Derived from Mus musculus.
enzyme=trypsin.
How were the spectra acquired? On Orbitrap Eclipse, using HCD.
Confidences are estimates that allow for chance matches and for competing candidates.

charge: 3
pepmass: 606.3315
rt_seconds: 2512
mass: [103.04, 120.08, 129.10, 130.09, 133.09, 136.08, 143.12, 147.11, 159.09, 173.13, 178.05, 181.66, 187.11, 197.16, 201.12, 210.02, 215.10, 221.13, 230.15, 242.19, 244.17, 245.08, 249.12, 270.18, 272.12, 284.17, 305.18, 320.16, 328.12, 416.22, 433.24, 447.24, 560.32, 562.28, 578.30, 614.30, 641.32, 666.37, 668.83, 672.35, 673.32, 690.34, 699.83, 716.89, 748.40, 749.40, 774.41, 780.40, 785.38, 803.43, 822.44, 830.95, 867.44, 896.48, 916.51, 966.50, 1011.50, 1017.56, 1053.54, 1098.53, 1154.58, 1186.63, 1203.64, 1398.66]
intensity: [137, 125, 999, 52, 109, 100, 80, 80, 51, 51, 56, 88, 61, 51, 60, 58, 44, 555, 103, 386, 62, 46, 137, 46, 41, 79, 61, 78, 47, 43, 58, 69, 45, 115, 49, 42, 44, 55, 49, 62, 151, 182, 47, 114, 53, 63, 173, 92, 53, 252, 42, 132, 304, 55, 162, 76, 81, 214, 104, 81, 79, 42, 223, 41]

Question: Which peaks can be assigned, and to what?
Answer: y1 = 147.11, y3 = 305.18, y4 = 433.24, y5 = 562.28, y6 = 690.34, y7 = 803.43, y8 = 916.51, y9 = 1017.56, y10 = 1203.64, y11²⁺ = 666.37, y12²⁺ = 716.89, y13²⁺ = 774.41, y14²⁺ = 830.95, b2 = 270.18, y1-NH3 = 130.09, y2-H2O = 230.15, y6-NH3 = 673.32, y10-NH3 = 1186.63, y14-NH3²⁺ = 822.44, b12-NH3²⁺ = 748.40, a1 = 129.10, a2 = 242.19, immonium W = 159.09

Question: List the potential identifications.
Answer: [+57.0215]-VLDTKWTLLQEQGTK
Conf.: 85%